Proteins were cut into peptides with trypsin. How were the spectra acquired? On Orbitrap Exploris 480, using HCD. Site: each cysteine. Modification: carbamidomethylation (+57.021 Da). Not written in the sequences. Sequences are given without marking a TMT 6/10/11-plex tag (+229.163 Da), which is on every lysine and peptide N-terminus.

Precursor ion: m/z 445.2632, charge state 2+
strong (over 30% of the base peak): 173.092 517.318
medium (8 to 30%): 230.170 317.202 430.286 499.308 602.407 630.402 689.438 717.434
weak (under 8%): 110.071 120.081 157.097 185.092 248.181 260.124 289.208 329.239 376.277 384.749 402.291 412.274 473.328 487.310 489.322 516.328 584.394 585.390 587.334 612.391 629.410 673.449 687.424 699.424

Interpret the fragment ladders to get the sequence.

The precursor ion at m/z 445.2632 carries charge 2+, so its neutral mass is 888.512 Da.

For the b series, read from the N-terminus and start from a proton (1.007):
b1 317.202: +316.195 = S with the terminal +229.16
b2 430.286: +113.084 = L/I
b3 517.318: +87.032 = S
b4 630.402: +113.084 = L/I
b5 717.434: +87.032 = S
MH+ minus water minus the last b ion: 154.07 = possibly G + P

Result: SLSLS[gap 154.07], incomplete where a mass is shown. Read L as L or I.

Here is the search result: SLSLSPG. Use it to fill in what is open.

154.07 = PG (calculated 154.074)
Its calculated mass is 888.512 Da, and the precursor gives 888.512.

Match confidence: probable
Peaks accounted for: {"y2+": 173.09, "b3+": 517.32, "b4+": 630.40, "b2+": 430.29, "a4+": 602.41, "b3-H2O+": 499.31, "b5+": 717.43, "b1+": 317.20, "cleaved tag": 230.17, "a5+": 689.44, "a3+": 489.32, "b4-H2O+": 612.39, "b5-H2O+": 699.42, "a2+": 402.29, "y3+": 260.12, "internal SP-CO": 157.10, "internal SP": 185.09, "a1+": 289.21, "b2-H2O+": 412.27}